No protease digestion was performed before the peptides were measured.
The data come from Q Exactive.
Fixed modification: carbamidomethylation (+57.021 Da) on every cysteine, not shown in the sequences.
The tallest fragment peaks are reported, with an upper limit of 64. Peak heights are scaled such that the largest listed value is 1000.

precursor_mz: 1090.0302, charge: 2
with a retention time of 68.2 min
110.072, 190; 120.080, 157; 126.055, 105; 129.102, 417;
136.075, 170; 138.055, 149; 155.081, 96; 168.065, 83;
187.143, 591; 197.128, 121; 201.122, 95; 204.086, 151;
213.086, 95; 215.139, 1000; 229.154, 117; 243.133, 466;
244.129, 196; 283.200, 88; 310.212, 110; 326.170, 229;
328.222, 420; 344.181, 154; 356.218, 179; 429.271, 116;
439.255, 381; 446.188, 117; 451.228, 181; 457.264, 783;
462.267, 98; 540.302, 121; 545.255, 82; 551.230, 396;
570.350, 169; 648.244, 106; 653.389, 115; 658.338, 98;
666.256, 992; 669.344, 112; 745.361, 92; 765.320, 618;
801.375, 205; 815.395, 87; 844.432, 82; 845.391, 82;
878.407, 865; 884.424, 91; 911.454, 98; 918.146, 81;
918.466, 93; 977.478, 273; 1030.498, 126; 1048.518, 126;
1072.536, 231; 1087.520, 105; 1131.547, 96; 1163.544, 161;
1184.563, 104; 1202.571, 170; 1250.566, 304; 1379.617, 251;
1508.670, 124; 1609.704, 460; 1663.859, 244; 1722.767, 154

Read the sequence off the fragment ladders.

The precursor ion at m/z 1090.0302 carries charge 2+, so its neutral mass is 2178.046 Da.

y series from the C-terminal end, starting value H2O + H+ (19.018):
y? 551.230: +532.212 = a gap that this step does not resolve
y? 666.256: +115.026 = D
y? 765.320: +99.064 = V
y? 878.407: +113.087 = L/I
y? 977.478: +99.071 = V
y? 1048.518: +71.040 = A
y? 1163.544: +115.026 = D
y? 1250.566: +87.022 = S
y? 1379.617: +129.051 = E
y? 1508.670: +129.053 = E
y? 1609.704: +101.034 = T
End of the y ladder to MH+: 569.35 = a gap that this step does not resolve

b series, read from the N-terminus, starting from a proton (1.007):
b2 215.139: +214.132 = perhaps L/I + T (order unknown)
b3 328.222: +113.083 = L/I
b4 457.264: +129.042 = E
b5 570.350: +113.086 = L/I
b? 1131.547: +561.197 = a gap that this step does not resolve
b? 1202.571: +71.024 = A

These steps get as far as <214.132>LELTEESDAVLVD<532.212>, leaving the gaps open. I and L are not distinguished.

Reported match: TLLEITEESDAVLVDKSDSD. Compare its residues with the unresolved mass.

The gap of 214.132 is TL, calculated 214.132.
The gap of 532.212 is KSDSD, calculated 532.213.
Calculated mass 2178.043 Da; observed 2178.046 Da.

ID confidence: confident, 99%
Annotated peaks: 215.14 [b2] | 666.26 [y6] | 878.41 [y8] | 457.26 [b4] | 765.32 [y7] | 187.14 [a2] | 243.13 [internal LE] | 1609.70 [y15] | 328.22 [b3] | 551.23 [y5] | 439.26 [b4-H2O] | 1250.57 [y12] | 977.48 [y9] | 1379.62 [y13] | 326.17 [internal EIT-H2O] | 244.13 [internal DK] | 356.22 [internal LLE] | 1202.57 [b11] | 570.35 [b5] | 1163.54 [y11] | 344.18 [internal EIT] | 1722.77 [y16] | 1030.50 [y10-H2O] | 1048.52 [y10] | 1508.67 [y14] | 197.13 [b2-H2O] | 446.19 [internal DKSD] | 429.27 [a4] | 653.39 [b6-H2O] | 310.21 [b3-H2O] | 648.24 [y6-H2O] | 1184.56 [b11-H2O] | 1131.55 [b10]